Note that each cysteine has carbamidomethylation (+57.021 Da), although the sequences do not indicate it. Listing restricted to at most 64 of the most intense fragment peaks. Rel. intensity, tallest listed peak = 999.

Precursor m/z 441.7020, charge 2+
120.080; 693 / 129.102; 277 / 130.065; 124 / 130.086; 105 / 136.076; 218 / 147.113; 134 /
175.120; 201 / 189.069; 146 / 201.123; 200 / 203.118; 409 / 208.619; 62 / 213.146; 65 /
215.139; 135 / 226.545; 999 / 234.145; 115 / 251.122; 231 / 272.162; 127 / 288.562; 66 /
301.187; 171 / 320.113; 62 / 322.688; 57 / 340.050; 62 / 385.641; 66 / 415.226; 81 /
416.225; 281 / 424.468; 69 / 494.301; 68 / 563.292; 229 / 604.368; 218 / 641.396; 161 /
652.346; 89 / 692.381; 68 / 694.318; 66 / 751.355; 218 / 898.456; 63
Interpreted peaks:
* 120.080 = immonium F
* 175.120 = y(1)
* 189.069 = b(2)
* 208.619 = y(4)(2+)
* 320.113 = b(3)
* 416.225 = y(4)
* 563.292 = y(5)
* 751.355 = y(7)
Best hit: MGMFPSGR [high, 98%]
Modified residues: none | Elemental formula: C37H59N11O10S2 | Precursor mass error: +0.8 ppm | Explained intensity: 30% | Protein: Chromo domain-containing protein (FOMPIDRAFT_1121337, S8FHU1) | Location: 28-35 | Neutral mass: 881.389 Da

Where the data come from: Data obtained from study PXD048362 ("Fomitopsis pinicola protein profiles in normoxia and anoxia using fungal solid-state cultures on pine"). Sample: Fomitopsis pinicola. Cleaved with trypsin. Instrument used: Orbitrap Exploris 480.